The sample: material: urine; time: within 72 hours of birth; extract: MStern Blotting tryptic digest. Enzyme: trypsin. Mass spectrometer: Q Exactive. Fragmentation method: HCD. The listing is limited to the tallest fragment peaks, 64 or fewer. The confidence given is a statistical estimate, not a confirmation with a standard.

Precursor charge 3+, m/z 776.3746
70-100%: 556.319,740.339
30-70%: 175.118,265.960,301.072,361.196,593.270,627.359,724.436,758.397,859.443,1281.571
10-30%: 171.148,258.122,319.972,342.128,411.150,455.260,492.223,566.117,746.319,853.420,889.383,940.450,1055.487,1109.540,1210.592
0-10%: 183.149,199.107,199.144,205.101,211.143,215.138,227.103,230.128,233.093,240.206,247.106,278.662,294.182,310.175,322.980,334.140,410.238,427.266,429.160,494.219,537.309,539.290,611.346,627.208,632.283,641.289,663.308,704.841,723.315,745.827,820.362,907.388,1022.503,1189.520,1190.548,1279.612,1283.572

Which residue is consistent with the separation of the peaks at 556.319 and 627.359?
The gap amounts to 71.040; the matching residue is alanine (A) at residue mass 71.037.

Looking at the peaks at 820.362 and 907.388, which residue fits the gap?
Gap: 87.026 | Match: serine (S) | Residue mass: 87.032

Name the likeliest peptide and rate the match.
WALDNGYSPITSYTMAPVANR (prob. 0.99)

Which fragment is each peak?
556.319: y5; 859.443: y8; 758.397: y7; 627.359: y6; 175.118: y1; 1210.592: y11; 889.383: b8-H2O; 258.122: b2; 1109.540: y10; 1022.503: y9; 907.388: b8; 539.290: y5-NH3; 278.662: y5(2+); 230.128: a2; 820.362: b7

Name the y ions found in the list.
y1, y5, y6, y7, y8, y9, y10 and y11.